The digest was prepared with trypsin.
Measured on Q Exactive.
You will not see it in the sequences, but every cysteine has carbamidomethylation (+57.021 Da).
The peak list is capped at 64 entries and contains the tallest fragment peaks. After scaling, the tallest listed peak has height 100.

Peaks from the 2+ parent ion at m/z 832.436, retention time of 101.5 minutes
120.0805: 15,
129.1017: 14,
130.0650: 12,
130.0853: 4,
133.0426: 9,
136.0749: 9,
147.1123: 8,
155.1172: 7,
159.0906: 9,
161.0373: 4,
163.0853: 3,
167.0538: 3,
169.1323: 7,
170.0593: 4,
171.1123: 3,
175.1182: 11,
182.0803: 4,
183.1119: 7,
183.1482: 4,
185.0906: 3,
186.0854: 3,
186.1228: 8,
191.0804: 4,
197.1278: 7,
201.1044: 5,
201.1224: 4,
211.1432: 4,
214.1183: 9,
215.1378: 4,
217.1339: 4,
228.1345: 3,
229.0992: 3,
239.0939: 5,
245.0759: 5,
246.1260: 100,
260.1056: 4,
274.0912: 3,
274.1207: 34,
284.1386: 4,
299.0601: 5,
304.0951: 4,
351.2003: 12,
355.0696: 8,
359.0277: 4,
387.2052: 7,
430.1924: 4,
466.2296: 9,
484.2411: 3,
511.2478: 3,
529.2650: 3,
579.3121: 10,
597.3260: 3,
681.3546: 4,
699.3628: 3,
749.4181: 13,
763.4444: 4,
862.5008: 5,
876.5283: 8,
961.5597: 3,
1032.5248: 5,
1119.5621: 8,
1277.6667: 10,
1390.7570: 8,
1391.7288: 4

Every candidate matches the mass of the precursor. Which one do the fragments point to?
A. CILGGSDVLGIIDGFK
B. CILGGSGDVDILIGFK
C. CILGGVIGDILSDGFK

A, i.e. CILGGSDVLGIIDGFK. How many b and y ions does each candidate match? 11 for A, 6 for B and 7 for C.

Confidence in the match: very strong, 99%
Peak annotations:
- 147.11: y1
- 351.20: y3
- 466.23: y4
- 579.31: y5
- 749.42: y7
- 862.50: y8
- 961.56: y9
- 1277.67: y13
- 1390.76: y14
- 274.12: b2
- 387.21: b3
- 129.10: y1-H2O
- 130.09: y1-NH3
- 133.04: a1
- 246.13: a2
- 171.11: LG internal
- 228.13: LGG internal
- 120.08: immonium F